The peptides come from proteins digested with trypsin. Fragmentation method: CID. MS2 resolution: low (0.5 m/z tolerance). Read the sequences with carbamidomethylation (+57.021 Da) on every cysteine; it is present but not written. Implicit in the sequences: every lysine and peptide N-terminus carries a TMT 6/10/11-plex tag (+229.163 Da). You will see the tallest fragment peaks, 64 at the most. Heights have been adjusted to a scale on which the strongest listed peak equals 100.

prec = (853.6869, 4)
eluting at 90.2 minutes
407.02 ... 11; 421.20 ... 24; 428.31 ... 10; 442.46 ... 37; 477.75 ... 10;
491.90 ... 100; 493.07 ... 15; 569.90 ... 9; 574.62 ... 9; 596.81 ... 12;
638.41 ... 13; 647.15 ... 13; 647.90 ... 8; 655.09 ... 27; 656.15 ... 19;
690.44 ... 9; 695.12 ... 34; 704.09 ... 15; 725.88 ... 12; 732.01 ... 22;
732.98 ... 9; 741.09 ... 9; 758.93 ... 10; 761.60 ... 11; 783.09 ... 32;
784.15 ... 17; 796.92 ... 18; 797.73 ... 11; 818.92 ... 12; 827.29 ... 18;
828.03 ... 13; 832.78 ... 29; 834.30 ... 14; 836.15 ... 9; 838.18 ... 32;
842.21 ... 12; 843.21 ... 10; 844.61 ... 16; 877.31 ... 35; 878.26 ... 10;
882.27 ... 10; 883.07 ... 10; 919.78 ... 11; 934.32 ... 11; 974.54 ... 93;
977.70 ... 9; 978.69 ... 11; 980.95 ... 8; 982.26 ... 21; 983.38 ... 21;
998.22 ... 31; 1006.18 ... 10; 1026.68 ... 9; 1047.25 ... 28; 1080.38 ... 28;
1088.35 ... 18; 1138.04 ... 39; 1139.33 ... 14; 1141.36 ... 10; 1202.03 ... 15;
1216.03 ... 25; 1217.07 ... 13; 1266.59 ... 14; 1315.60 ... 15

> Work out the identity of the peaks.
- 421.20: y3
- 491.90: y4
- 655.09: y5
- 783.09: y6
- 882.27: y7
- 974.54: y16^2+
- 442.46: b6^2+
- 982.26: b7
- 596.81: b9^2+
- 647.15: b10^2+
- 934.32: b15^2+
- 977.70: b16^2+
- 1006.18: b17^2+
- 493.07: y4 isotope
- 784.15: y6 isotope

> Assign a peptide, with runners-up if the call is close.
THTQDAVPLTLGQEFSGYVQQVQYAM[Oxidation]VR (99%)

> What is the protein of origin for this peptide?
Fumarate hydratase, mitochondrial (Fh, P97807), residues 231 to 258.

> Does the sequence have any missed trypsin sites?
None.